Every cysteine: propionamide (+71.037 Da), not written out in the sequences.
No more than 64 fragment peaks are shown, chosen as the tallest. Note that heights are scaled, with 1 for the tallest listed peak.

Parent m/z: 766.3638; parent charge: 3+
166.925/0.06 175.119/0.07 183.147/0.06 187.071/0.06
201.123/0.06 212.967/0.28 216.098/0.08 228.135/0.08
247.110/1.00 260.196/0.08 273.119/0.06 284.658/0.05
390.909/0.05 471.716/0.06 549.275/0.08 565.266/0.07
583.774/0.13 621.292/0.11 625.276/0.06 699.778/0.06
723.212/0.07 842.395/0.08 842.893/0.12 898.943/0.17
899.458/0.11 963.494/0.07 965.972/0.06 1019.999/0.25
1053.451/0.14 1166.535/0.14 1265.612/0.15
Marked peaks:
  187.071 GE internal
  216.098 NT internal
  228.135 b2
  247.110 y2
  273.119 SGQ internal
  565.266 b5
  583.774 b11 2+
  1053.451 b10
  1166.535 b11
  1265.612 b12
What it could be: {"VQAEHSESGQLVGVDLNTGEPM": "highly likely"}
Elemental formula: C95H153N27O37S
Precursor mass error: +2.4 ppm
Share of listed intensity explained: 49%
Bonds covered: 6 of 21
Protein match: T-complex protein 1 subunit zeta (CCT6A, Q3MHL7)
Position in protein: 466-487
Measured neutral mass: 2296.070 Da
Termini: one end was not made by the enzyme

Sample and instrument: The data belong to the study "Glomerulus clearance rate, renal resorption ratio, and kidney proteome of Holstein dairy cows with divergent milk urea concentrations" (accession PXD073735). Sample origin: Bos taurus. Digestion protease: trypsin. Mass spectrometer used: Q Exactive HF.